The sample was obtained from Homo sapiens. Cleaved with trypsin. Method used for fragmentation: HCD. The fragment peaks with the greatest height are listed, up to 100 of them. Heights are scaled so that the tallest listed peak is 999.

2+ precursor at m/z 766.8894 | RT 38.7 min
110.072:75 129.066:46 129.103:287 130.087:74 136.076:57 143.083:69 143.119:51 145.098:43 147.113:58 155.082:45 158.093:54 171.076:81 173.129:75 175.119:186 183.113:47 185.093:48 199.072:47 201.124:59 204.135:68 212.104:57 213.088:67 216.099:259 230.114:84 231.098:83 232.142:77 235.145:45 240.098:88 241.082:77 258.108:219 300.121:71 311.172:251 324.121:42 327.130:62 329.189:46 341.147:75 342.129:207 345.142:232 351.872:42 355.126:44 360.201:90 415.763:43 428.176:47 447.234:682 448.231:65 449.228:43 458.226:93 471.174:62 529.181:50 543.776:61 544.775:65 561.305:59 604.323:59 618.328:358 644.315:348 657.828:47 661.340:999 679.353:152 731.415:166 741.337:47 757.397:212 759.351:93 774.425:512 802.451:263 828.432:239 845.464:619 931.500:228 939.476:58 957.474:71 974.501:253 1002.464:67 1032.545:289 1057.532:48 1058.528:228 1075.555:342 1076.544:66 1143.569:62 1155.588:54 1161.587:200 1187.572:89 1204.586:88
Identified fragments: 175.119 [y1 +R]; 232.142 [y2 +G]; 604.323 [y5 +RSQ(+0.98)]; 661.340 [y6 +G]; 774.425 [y7 +L]; 845.464 [y8 +A]; 974.501 [y9 +E]; 1075.555 [y10 +T]; 1204.586 [y11 +E]; 201.124 [b2 +LS]; 458.226 [b4 +QE]; 759.351 [b7 +TEA]; 158.093 [y1-NH3]; 644.315 [y6-NH3]; 757.397 [y7-NH3]; 828.432 [y8-NH3]; 957.474 [y9-NH3]; 1057.532 [y10-H2O]; 1058.528 [y10-NH3]; 1187.572 [y11-NH3]; 657.828 [y12-H2O^2]; 183.113 [b2-H2O]; 311.172 [b3-H2O]; 741.337 [b7-H2O]; 173.129 [a2]; 213.088 [int. ET-H2O]; 216.099 [int. SQ]; 230.114 [int. QE-CO]; 231.098 [int. ET]; 240.098 [int. QE-H2O]; 258.108 [int. QE]; 327.130 [int. SQE-H2O]; 345.142 [int. SQE]
Best hit: LSQETEALGRSQ(+0.98)GR
Conf.: 60%
Close rivals: LSQETEALGR(+0.98)SQGR - 35%
The peaks do not settle the modification site.
From protein: Nucleobindin-1 (NUCB1, Q02818); Position in protein: 368-381; Protein's organism: Homo sapiens; Precursor neutral mass: 1531.764 Da